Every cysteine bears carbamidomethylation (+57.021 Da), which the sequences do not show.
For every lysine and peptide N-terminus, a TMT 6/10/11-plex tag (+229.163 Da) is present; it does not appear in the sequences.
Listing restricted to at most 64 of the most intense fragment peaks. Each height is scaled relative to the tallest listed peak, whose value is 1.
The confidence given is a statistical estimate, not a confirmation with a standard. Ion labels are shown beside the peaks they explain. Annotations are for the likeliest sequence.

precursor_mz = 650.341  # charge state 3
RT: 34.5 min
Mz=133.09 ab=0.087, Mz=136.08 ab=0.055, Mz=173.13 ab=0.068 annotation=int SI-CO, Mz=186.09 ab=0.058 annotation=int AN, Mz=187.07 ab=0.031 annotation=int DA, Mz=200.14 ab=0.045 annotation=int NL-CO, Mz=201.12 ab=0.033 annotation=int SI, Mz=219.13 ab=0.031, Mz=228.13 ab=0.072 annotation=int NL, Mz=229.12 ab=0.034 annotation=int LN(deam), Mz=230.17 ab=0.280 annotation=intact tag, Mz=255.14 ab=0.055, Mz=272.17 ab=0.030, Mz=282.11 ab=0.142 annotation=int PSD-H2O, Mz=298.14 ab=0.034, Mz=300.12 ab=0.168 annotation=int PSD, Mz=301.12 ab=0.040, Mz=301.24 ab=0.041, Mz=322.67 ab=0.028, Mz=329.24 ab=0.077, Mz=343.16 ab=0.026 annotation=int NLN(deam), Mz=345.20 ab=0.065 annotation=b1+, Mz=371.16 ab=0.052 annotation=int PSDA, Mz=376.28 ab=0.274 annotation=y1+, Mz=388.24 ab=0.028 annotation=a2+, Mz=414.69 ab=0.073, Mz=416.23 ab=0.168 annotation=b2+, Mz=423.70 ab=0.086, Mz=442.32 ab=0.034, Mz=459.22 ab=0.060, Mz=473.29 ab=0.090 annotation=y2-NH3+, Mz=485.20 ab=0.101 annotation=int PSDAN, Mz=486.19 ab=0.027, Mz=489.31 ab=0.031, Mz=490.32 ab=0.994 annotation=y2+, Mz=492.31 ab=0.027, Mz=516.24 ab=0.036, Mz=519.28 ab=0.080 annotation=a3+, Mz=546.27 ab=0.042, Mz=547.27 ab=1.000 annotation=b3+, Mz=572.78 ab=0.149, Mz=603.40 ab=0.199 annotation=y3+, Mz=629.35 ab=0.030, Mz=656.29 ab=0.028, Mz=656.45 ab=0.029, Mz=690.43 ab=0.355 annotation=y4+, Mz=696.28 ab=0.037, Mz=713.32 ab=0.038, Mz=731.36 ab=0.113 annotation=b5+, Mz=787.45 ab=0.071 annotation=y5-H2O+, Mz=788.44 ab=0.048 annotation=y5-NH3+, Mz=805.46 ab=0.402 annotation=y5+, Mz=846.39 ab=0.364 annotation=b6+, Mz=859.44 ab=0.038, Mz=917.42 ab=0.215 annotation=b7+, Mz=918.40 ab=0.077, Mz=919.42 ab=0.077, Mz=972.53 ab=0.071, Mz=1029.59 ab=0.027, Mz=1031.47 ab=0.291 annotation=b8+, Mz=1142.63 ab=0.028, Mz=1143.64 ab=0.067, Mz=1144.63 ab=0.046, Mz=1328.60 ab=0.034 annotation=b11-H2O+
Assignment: DAMPSDANLN(deam)SINK
ID confidence: 99%
Calculated monoisotopic mass: 1947.9977 Da
Bonds covered: 12 of 13
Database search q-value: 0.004
Source protein: Protein phosphatase 3 catalytic subunit alpha (Ppp3ca, P63328)
Residues: 488-501
Organism: Mus musculus
Neutral mass: 1948.001 Da
Stretches of unproven order: P4-S5

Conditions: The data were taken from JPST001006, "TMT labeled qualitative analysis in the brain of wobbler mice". Taxonomy: Mus musculus. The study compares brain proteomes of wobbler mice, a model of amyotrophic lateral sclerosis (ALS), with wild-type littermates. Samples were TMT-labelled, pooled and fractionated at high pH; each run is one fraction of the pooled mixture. Sample conditions: material: brain; tmt mix: wobbler and wild type; fraction: 5. Proteolytic enzyme: trypsin. The experiment used Q Exactive as its mass spectrometer.